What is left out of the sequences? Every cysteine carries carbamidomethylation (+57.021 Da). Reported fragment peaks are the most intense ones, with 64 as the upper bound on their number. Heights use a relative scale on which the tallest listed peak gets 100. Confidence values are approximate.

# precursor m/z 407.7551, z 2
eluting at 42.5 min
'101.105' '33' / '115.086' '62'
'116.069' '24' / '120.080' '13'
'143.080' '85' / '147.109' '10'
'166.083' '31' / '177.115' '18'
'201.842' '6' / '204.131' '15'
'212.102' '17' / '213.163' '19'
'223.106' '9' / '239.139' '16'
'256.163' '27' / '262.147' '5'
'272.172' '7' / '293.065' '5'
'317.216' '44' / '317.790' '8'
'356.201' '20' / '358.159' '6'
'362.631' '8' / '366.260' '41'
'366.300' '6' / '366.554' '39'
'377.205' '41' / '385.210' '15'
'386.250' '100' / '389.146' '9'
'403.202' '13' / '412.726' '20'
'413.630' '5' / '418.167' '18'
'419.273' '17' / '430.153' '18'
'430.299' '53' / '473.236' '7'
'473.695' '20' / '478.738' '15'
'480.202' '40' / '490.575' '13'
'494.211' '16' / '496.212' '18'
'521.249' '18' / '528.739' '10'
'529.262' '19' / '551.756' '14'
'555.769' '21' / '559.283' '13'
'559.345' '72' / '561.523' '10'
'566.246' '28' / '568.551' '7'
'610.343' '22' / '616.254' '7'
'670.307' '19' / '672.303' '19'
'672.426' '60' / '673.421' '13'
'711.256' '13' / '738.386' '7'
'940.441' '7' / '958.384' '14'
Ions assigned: y_2 (204.131); y_3 (317.216); y_4 (430.299); y_5 (559.345); y_6 (672.426); b_1 (143.080); b_2 (256.163); b_3 (385.210); a_1 (115.086); imm K (101.105)
Proposed peptides:
1) [Carbamyl]-VLEILGK | 85%
2) something unlisted | 15%
Modifications: carbamylation on the N-terminus; Formula: C37H67N9O11; Calculated mass: 813.4960 Da; Precursor mass error: -0.4 ppm; Cleavages seen: 5 of 6; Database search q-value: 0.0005; Taxon: Homo sapiens

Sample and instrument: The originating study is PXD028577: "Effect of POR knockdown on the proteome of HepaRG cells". The sample comes from Homo sapiens. Recorded for this sample: strain: HepaRG; material: differentiated HepaRG cells. Proteins were cut into peptides with trypsin. Run on 6550 iFunnel Q-TOF LC/MS.